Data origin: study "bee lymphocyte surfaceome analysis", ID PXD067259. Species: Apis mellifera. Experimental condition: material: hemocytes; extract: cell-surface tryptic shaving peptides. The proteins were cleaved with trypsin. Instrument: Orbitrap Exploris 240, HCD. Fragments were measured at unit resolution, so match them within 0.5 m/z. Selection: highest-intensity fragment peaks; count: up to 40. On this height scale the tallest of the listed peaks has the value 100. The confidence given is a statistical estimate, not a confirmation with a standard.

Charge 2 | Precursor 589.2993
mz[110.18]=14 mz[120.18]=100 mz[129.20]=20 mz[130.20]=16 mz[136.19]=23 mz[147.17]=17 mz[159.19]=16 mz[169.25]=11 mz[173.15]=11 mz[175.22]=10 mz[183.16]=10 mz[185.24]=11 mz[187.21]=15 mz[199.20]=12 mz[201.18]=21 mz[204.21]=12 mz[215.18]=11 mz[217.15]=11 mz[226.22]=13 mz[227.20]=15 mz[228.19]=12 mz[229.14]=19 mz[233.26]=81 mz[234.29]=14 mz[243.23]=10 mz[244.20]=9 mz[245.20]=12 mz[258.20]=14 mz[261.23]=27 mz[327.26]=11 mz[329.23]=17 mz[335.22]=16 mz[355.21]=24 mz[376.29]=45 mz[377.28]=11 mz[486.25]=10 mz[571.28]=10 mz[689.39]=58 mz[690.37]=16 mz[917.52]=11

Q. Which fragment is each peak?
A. y1 +K = 147.17, y2 +G = 204.21, y3 +M = 335.22, y7 = 689.39, y9 +DL = 917.52, b2 +FI = 261.23, b3 +D = 376.29, y1-H2O = 129.20, y2-NH3 = 187.21, b2-H2O = 243.23, a2 = 233.26, b3 isotope = 377.28, y7 isotope = 690.37

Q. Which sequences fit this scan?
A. FIDLPGAEMGK
Conf.: 0.99

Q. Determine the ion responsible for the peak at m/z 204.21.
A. m/z 204.21 is y2: the last 2 residues (GK), charge 1+.